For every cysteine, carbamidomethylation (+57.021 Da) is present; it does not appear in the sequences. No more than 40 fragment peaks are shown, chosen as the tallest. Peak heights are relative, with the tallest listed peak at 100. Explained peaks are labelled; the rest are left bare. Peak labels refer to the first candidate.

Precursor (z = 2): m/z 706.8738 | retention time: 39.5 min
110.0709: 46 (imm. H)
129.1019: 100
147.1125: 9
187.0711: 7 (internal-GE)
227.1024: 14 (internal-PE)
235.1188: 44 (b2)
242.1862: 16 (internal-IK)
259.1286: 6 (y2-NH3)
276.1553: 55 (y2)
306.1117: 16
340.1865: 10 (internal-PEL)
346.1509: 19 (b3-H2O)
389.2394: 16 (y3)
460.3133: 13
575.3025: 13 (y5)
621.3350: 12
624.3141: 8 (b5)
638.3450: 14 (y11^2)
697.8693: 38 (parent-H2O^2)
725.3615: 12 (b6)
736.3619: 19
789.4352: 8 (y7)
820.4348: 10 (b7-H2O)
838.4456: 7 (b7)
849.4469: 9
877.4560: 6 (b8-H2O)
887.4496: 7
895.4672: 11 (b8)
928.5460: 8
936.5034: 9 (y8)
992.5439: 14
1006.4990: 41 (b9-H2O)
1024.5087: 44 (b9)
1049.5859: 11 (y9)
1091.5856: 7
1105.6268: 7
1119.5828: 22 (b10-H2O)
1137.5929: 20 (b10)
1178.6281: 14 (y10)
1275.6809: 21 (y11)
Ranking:
  HPELFTIGEIKE 99%
Elemental formula: C65H101N15O20
Calculated monoisotopic mass: 1411.7347 Da
Share of listed intensity explained: 71%
Bonds covered: 10 of 11
Neutral mass: 1411.733 Da
Order not fixed by the main ion series: K11-E12
Probably mixed in: SAM[Oxidation]LSNM[Oxidation]AISLIK, 2+, precursor 705.87. Ions: 147.1125 = y1, 306.1117 = b3, 460.3133 = y4, 992.5439 = y9, 1105.6268 = y10

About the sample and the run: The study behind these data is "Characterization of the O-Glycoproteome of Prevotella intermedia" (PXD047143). The sample was obtained from Prevotella intermedia ATCC 25611 = DSM 20706. For digestion, trypsin was used. For these measurements the instrument was Orbitrap Fusion Lumos.